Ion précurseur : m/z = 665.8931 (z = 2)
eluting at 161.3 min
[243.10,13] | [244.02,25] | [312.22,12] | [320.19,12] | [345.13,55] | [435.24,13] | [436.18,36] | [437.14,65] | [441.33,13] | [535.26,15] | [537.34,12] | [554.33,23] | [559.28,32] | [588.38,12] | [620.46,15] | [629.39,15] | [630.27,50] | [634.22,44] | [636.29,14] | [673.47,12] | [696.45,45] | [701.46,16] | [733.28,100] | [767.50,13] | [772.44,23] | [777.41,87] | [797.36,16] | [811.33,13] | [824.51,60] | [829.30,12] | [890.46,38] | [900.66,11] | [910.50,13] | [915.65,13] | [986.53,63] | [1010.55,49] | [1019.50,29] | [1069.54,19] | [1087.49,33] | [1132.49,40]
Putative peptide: VVLELFADVTPK
Assignment confidence: high
Not ruled out: none
Calculated mass: 1329.7544 Da
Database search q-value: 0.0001
Observed mass: 1329.772 Da
Residues whose order the peaks leave open: D8-V9, P11-K12
Labelled peaks:
244.02 y2
345.13 y3
559.28 y5
630.27 y6
777.41 y7
890.46 y8
1019.50 y9
1132.49 y10
312.22 b3
441.33 b4
554.33 b5
701.46 b6
772.44 b7
986.53 b9
1087.49 b10
537.34 b5-NH3
1069.54 b10-H2O

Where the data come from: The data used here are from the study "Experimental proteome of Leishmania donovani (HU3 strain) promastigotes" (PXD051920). Taxon: Leishmania donovani. Proteolysis was carried out with trypsin. Data acquired on LTQ Orbitrap Velos. Fragment tolerance: 0.5 m/z.